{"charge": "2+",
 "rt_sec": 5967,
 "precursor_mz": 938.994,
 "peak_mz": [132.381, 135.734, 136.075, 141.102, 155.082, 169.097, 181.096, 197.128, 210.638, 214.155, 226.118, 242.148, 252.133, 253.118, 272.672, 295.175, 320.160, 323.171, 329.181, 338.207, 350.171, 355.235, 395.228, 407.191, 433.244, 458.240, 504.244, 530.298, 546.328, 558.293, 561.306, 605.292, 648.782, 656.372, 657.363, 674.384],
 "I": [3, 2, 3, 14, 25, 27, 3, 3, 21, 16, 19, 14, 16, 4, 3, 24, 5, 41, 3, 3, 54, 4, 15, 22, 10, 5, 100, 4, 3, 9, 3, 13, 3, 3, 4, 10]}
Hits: {"QIIGYVIGTQQATPGPAY": "90%"}
Chemical formula: C86H133N21O26 | Cleavages seen: 8 of 17 | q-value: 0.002 | Measured neutral mass: 1875.973 Da | Termini: one end was not made by the enzyme | Order not fixed by the main ion series: Q1-I2, G4-V6, I7-A12, A17-Y18
Assignments: 136.075 Y immonium; 141.102 internal PA-CO; 155.082 internal PG; 169.097 internal PA; 214.155 a_2; 226.118 internal GPA; 242.148 b_2; 252.133 internal PGP; 253.118 y_2; 320.160 internal GYV; 323.171 internal PGPA; 338.207 b_3-NH3; 350.171 y_3; 355.235 b_3; 395.228 b_4-NH3; 407.191 y_4; 433.244 internal IGYV; 504.244 y_5; 558.293 b_5-NH3; 605.292 y_6; 656.372 b_6-H2O; 657.363 b_6-NH3; 674.384 b_6

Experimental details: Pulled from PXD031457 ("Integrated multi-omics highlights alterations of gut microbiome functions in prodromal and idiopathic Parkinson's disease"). Sample conditions: organism: human gut metagenome; material: feces. Proteolytic enzyme: trypsin. The data come from Q Exactive HF.